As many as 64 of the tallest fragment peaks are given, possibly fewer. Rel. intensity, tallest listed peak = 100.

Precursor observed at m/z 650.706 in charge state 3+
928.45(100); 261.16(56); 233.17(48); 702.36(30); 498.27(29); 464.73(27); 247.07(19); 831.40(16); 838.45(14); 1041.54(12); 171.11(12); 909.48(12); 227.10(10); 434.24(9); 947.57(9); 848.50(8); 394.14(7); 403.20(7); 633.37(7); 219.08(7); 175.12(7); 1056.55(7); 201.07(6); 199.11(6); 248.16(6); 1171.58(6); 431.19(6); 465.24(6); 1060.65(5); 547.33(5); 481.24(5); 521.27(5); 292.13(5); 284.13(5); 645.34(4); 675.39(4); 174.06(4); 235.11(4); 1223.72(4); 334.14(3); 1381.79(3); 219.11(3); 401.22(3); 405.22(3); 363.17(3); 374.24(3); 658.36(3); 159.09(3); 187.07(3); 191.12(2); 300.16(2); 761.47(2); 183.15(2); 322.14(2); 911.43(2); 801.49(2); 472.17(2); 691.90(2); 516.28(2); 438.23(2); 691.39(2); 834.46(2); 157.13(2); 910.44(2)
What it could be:
- VALGEVSAYIVSKPTIFR, probability 90%
Modifications: none
Molecular formula: C91H148N22O25
Matched intensity: 10%
Protein match: Inositol polyphosphate 1-phosphatase (101745603, A0A8R2AFX3)
Neutral mass: 1949.096 Da
Residues whose order the peaks leave open: V1-A2, L3-V6, S7-A8, P14-F17
Fragment matches:
171.11	b2+
175.12	y1+
633.37	y5+
761.47	y6+
848.50	y7+
947.57	y8+
1060.65	y9+
1223.72	y10+
1381.79	y12+

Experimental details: The sample derives from Bombyx mori. The sample: material: whole animal; time: egg, freshly laid (white); stage: egg. Proteins were cut into peptides with trypsin. Recorded with HCD fragmentation (instrument: Orbitrap Exploris 480).